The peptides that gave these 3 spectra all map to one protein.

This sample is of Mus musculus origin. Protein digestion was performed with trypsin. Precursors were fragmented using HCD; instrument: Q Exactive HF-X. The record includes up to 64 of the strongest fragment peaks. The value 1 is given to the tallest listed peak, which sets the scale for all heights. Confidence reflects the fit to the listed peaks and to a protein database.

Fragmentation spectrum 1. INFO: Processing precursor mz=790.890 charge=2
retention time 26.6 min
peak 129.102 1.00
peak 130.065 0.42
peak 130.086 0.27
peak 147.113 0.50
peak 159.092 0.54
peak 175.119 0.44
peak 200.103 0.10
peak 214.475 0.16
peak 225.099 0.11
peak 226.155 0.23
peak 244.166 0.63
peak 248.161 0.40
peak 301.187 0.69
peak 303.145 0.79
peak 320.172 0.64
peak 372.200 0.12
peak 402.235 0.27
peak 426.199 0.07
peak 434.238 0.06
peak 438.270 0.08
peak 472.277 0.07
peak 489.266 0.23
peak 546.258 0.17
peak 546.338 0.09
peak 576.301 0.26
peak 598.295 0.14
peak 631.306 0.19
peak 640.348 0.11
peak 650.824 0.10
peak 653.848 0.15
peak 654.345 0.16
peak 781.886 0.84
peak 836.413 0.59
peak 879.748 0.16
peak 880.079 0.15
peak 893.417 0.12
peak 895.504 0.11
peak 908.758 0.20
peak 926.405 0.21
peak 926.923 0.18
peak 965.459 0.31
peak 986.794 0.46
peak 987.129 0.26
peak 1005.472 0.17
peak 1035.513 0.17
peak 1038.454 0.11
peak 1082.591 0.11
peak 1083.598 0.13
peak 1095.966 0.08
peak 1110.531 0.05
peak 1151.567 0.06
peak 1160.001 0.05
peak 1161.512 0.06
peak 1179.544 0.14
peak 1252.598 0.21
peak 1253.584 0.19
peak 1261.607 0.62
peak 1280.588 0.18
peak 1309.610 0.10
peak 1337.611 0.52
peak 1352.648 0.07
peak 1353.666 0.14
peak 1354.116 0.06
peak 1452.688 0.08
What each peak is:
147.113 → y1
244.166 → y2
301.187 → y3
402.235 → y4
489.266 → y5
576.301 → y6
836.413 → y8
1035.513 → y10
1261.607 → y12
631.306 → y12++
320.172 → b2
1005.472 → b8
1179.544 → b10
1280.588 → b11
1337.611 → b12
129.102 → y1-H2O
130.086 → y1-NH3
226.155 → y2-H2O
303.145 → b2-NH3
1252.598 → a11
1309.610 → a12
781.886 → precursor-H2O++
200.103 → internal-AQ
426.199 → internal-PEAQ
Best match: YRPEAQPYSSTGPK
Conf.: firm

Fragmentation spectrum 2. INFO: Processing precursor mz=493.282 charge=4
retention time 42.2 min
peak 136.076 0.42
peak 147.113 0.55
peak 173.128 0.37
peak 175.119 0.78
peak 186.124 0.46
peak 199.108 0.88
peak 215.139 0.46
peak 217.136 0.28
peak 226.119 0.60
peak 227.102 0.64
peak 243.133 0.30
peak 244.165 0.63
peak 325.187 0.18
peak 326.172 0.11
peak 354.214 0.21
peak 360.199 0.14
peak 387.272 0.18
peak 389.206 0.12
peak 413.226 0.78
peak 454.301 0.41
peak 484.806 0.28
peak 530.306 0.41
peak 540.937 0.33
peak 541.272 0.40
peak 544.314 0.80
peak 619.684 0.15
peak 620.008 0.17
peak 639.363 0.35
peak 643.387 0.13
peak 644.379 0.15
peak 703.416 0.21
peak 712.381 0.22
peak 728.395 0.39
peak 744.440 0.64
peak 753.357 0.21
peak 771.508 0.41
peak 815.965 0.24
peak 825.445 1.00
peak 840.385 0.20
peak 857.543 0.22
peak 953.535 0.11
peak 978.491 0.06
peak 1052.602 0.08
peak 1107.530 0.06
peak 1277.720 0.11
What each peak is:
175.119 → y1
387.272 → y3
728.395 → y6
825.445 → y7
413.226 → y7++
953.535 → y8
1052.602 → y9
1277.720 → y11
639.363 → y11++
703.416 → y12++
815.965 → y14++
544.314 → y14+++
619.684 → y16+++
325.187 → internal-PQV
354.214 → internal-PQK
Best match: LPEPQKPQVKPPEDIVR
Conf.: firm

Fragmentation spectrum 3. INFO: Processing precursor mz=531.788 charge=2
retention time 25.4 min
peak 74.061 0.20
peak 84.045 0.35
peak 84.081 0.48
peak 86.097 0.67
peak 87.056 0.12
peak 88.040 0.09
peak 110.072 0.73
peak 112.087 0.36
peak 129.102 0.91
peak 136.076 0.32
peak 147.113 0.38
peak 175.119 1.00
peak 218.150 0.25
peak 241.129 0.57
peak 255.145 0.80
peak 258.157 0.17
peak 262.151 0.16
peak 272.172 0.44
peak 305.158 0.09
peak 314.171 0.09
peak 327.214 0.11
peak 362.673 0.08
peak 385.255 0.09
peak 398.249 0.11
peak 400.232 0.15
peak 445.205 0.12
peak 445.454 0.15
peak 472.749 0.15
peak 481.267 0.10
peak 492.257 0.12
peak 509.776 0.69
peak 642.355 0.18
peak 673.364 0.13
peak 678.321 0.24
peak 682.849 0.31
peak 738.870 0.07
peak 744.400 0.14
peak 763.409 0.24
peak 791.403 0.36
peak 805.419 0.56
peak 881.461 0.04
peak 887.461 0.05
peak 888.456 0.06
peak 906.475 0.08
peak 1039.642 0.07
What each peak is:
175.119 → y1
272.172 → y2
385.255 → y3
642.355 → y5
805.419 → y6
481.267 → y7++
258.157 → b2
678.321 → b5
791.403 → b6
888.456 → b7
255.145 → y2-NH3
472.749 → y7-NH3++
241.129 → b2-NH3
74.061 → a1
763.409 → a6
84.045 → imm. E-H2O
86.097 → imm. L/I
112.087 → imm. R-NH3
136.076 → imm. Y
Best match: TRYEQLPR
Conf.: firm

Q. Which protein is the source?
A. Tight junction protein 1 (Tjp1, P39447).